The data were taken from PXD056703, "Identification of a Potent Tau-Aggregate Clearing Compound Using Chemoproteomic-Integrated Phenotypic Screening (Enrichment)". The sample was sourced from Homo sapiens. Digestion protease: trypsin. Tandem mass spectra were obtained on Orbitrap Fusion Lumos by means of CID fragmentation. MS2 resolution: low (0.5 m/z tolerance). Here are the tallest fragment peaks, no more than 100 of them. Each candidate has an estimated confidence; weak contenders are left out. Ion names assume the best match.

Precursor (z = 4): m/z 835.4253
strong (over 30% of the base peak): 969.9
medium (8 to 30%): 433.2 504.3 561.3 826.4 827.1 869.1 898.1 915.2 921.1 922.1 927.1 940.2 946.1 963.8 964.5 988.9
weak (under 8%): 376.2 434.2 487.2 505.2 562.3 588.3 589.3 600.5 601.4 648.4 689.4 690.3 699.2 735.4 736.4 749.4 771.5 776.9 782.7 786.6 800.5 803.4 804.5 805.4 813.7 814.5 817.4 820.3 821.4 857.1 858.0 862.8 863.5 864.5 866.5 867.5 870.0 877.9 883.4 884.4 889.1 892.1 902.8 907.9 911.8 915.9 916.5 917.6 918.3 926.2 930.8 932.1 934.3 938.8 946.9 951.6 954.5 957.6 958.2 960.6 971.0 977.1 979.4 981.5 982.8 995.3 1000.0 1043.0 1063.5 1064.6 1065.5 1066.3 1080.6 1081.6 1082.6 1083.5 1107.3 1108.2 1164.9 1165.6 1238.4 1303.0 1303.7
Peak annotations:
y1 376.2
y2 433.2
y2 isotope 434.2
y3 504.3
y3 isotope 505.2
y4 561.3
y4 isotope 562.3
y5 648.4
y6 735.4
y6 isotope 736.4
b20+++ 869.1
b21+++ 898.1
y16++ 927.1
b23+++ 946.1
Potential peptides: {"LEK[TMT6plex]EIETYHNLLEGGQEDFESSGAGK[TMT6plex]": 0.99}
Mods: a TMT 6/10/11-plex tag on K3 and a TMT 6/10/11-plex tag on K26
Formula: C140[13C]8H230N34[15N]2O51
Calculated monoisotopic mass: 3337.6720 Da
Error: +0.0 ppm
Intensity explained: 28%
Backbone bonds with an ion: 7 of 25
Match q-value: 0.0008
Protein: Keratin, type I cytoskeletal 9 (KRT9, P35527)
Location: 447-472
Species: Homo sapiens
Measured neutral mass: 3337.672 Da
Order taken from the database: L1-N10, L11-E20